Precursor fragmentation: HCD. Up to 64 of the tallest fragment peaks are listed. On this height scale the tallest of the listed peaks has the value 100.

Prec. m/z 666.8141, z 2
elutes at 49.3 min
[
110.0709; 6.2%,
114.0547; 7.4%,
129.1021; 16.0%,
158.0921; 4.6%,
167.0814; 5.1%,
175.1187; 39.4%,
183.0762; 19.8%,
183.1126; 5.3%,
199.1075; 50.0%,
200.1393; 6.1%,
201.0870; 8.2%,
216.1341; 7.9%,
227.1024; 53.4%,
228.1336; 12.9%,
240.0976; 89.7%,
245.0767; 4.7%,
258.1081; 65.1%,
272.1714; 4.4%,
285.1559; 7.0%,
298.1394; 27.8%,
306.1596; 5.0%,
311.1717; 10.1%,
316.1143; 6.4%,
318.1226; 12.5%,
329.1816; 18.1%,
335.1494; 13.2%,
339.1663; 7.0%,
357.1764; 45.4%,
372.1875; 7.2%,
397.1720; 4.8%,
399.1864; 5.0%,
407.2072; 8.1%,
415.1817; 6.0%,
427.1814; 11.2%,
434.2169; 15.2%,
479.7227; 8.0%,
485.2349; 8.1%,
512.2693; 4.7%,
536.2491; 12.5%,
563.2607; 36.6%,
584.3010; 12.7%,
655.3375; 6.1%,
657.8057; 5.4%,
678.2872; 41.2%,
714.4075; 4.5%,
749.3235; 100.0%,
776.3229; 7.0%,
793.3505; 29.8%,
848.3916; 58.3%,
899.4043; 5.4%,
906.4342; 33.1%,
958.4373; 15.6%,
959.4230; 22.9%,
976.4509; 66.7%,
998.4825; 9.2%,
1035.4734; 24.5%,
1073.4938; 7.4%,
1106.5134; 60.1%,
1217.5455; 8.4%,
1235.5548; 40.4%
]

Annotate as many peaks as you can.
mz,ion
175.1187,y1
306.1596,y2
407.2072,y3
536.2491,y4
793.3505,y6
906.4342,y7
1035.4734,y8
1106.5134,y9
1235.5548,y10
227.1024,b2
298.1394,b3
427.1814,b4
158.0921,y1-NH3
776.3229,y6-NH3
1217.5455,y10-H2O
199.1075,a2
399.1864,a4
657.8057,prec-H2O++

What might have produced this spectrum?
PEAELQEETMR (0.90)

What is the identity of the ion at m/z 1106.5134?
At m/z 1106.5134: y9, corresponding to the last 9 residues (AELQEETMR), charge 1+.

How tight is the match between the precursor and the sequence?
theoretical_mz=666.8086; error=+8.2 ppm.

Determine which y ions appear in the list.
y1, y2, y3, y4, y6, y7, y8, y9 and y10.